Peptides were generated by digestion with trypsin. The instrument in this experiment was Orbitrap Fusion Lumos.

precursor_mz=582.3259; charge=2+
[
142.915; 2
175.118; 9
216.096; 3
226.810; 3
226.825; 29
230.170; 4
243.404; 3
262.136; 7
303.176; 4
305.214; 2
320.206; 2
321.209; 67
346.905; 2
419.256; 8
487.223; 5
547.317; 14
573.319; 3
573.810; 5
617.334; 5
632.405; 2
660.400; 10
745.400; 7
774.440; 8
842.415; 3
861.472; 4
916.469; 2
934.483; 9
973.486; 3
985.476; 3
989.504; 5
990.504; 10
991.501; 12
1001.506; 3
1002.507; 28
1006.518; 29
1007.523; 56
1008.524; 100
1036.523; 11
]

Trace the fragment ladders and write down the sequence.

The neutral mass is 1162.637 Da for the 2+ precursor at m/z 582.3259.

The y ions, taken from the C-terminus, build up from water plus a proton (19.018):
y1 175.118: +156.100 = R
y2 303.176: +128.058 = Q
y? 617.334: +314.158 = a stretch that the mass alone does not identify
y? 745.400: +128.066 = Q
The gap from the last y ion to the whole peptide (MH+) is 418.24, which corresponds to N with the terminal +304.21

b ions read from the N-terminal end; the starting point is a proton (1.007):
b1 419.256: +418.249 = N with the terminal +304.21
b2 547.317: +128.061 = Q
b3 660.400: +113.083 = L/I
b4 774.440: +114.040 = N
b5 861.472: +87.032 = S
Subtracting water and the last b ion from MH+: 284.16 = possibly Q + R (order not shown)

Result: [+304.2071]-NQLNSQR, 1162.638 Da (calculated). The steps do not tell L from I, so the letters chosen there are not shown by the ladders.

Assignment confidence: 99%
Peak labels: {"175.12": "y1", "303.18": "y2", "305.21": "tag ion", "419.26": "b1", "487.22": "y4-NH3", "547.32": "b2", "573.32": "p-H2O 2+", "573.81": "p-NH3 2+", "617.33": "y5", "632.41": "a3", "660.40": "b3", "745.40": "y6", "774.44": "b4", "861.47": "b5"}